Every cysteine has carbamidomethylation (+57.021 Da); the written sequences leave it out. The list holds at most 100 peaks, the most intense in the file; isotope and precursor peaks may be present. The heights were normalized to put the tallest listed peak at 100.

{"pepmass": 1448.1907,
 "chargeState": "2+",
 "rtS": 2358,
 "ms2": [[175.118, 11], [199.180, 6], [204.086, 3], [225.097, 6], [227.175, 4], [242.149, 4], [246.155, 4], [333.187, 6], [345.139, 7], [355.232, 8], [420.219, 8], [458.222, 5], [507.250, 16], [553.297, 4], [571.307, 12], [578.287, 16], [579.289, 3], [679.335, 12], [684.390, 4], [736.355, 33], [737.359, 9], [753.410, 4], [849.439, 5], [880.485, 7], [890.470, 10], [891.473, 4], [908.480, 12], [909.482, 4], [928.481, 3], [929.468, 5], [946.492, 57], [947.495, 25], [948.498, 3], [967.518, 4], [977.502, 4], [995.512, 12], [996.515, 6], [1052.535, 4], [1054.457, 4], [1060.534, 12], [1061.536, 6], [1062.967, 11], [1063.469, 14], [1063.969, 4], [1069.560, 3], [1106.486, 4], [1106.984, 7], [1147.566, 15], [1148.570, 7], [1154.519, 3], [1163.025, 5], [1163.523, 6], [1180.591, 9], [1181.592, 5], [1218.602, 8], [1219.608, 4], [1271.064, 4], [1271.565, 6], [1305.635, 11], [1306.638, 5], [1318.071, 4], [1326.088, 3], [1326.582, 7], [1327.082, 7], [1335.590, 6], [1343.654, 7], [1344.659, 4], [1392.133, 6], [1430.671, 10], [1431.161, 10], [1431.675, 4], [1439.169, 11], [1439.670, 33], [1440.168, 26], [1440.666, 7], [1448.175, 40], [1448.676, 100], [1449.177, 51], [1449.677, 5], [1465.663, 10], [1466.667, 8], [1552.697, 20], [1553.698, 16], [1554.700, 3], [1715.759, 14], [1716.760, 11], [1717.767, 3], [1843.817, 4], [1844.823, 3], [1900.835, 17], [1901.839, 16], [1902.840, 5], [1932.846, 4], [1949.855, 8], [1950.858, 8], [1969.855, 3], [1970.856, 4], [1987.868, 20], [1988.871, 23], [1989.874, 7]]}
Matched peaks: y1 = 175.12 | y2 = 246.16 | y3 = 333.19 | y4 = 420.22 | y5 = 507.25 | y6 = 578.29 | y7 = 679.34 | y8 = 736.36 | y9 = 849.44 | y10 = 946.49 | y11 = 1060.53 | y12 = 1147.57 | y13 = 1218.60 | y14 = 1305.64 | y15 = 1465.66 | y16 = 1552.70 | y17 = 1715.76 | y18 = 1843.82 | y19 = 1900.84 | y20 = 1987.87 | y21^2 = 1062.97 | y22^2 = 1106.49 | y23^2 = 1163.03 | y25^2 = 1271.06 | b2 = 227.18 | b3 = 355.23 | b5 = 571.31 | b6 = 684.39 | b8 = 908.48 | b9 = 995.51 | b10 = 1052.54 | b11 = 1180.59 | b12 = 1343.65 | b18 = 1949.86 | y10-18 = 928.48 | y10-17 = 929.47 | y20-18 = 1969.86 | y21-17^2 = 1054.46 | y23-17^2 = 1154.52 | y26-18^2 = 1326.09 | y26-17^2 = 1326.58 | b5-18 = 553.30 | b7-18 = 753.41 | b8-18 = 890.47 | b9-18 = 977.50 | b18-17 = 1932.85 | a2 = 199.18 | a8 = 880.49 | a9 = 967.52 | parent-18^2 = 1439.17 | parent-17^2 = 1439.67 | parent^2 = 1448.18 | SH internal = 225.10 | LQ internal = 242.15 | QTD internal = 345.14 | LQTD internal = 458.22 | y6 iso1 = 579.29 | y8 iso1 = 737.36 | b8-18 iso1 = 891.47 | b8 iso1 = 909.48 | y10 iso1 = 947.50 | y10 iso2 = 948.50 | b9 iso1 = 996.52 | y11 iso1 = 1061.54 | y21^2 iso1 = 1063.47 | y21^2 iso2 = 1063.97 | y22^2 iso1 = 1106.98 | y12 iso1 = 1148.57 | y23^2 iso1 = 1163.52 | b11 iso1 = 1181.59 | y13 iso1 = 1219.61 | y25^2 iso1 = 1271.57 | y14 iso1 = 1306.64 | y26-17^2 iso1 = 1327.08 | b12 iso1 = 1344.66 | parent-17^2 iso1 = 1440.17 | parent-17^2 iso2 = 1440.67 | parent^2 iso1 = 1448.68 | parent^2 iso2 = 1449.18 | parent^2 iso3 = 1449.68 | y15 iso1 = 1466.67 | y16 iso1 = 1553.70 | y16 iso2 = 1554.70 | y17 iso1 = 1716.76 | y17 iso2 = 1717.77 | y18 iso1 = 1844.82 | y19 iso1 = 1901.84 | y19 iso2 = 1902.84 | b18 iso1 = 1950.86 | y20-18 iso1 = 1970.86 | y20 iso1 = 1988.87 | y20 iso2 = 1989.87
Possible peptides:
- ILQTDLSHSGQYSCSASNPLGTASSSAR (confidence 0.99)
Modifications: only the fixed ones
Calculated mass: 2894.3465 Da
Backbone bonds with an ion: 25 of 27
Protein: Titin (TTN, Q8WZ42)
Protein positions: 7161-7188
Species: Homo sapiens
Order not fixed by the main ion series: T4-D5

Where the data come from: Sample source (organism): Homo sapiens. Conditions of this sample: clinical group: histologically normal; time: fetal; material: heart; extract: basic reversed-phase peptide fractionation; method: basic reversed-phase fractionation, LTQ Orbitrap Elite; fraction: 29. enzyme=trypsin. Fragmented using HCD.